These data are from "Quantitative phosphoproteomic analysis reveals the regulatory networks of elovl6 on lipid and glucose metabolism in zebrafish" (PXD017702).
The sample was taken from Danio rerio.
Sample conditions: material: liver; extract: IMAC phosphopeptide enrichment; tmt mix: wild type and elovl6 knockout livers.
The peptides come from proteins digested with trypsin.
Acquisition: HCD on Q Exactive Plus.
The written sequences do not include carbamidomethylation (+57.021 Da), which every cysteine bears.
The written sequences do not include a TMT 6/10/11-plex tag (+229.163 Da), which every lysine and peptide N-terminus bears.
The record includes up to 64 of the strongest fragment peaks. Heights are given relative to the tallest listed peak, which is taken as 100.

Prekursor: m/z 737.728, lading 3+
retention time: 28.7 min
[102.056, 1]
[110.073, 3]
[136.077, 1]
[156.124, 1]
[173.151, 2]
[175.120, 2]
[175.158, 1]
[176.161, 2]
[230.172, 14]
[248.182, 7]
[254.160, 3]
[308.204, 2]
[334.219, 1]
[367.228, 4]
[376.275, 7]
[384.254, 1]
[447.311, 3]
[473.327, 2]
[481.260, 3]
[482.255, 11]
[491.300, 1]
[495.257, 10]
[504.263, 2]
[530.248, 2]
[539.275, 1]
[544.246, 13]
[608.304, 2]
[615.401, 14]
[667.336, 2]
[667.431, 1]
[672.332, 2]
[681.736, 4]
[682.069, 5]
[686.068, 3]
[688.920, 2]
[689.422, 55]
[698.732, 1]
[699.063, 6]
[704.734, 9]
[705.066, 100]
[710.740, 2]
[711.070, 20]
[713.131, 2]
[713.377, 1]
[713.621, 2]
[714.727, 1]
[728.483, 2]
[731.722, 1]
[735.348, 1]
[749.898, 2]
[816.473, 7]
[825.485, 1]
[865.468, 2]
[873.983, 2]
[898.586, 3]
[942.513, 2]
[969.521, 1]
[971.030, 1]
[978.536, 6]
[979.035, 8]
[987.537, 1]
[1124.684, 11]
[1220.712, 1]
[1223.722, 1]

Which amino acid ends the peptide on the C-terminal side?
K, that is, lysine.

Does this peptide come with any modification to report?
Yep: phosphorylation on S5.

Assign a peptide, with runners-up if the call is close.
HDGQS[+79.9663]PRPEGLLPAAK, firm, 99%

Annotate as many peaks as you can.
376.275: y1, 447.311: y2, 615.401: y4, 308.204: y4 2+, 728.483: y5, 898.586: y7, 1124.684: y9, 689.422: y11 2+, 865.468: y14 2+, 367.228: b1, 482.255: b2, 539.275: b3, 667.336: b4, 544.246: b7 2+, 816.473: y14-H3PO4 2+, 873.983: y15-H3PO4 2+, 495.257: b7-H3PO4 2+, 608.304: b9-H3PO4 2+, 749.898: b12-H3PO4 2+, 705.066: p-H3PO4 3+, 731.722: p-H2O 3+, 254.160: internal PR, 110.073: imm(H), 230.172: whole tag

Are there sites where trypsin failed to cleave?
It has none.

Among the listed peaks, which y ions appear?
y1, y2, y4, y5, y7, y9, y11 and y14.

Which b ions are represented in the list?
b1, b2, b3, b4 and b7.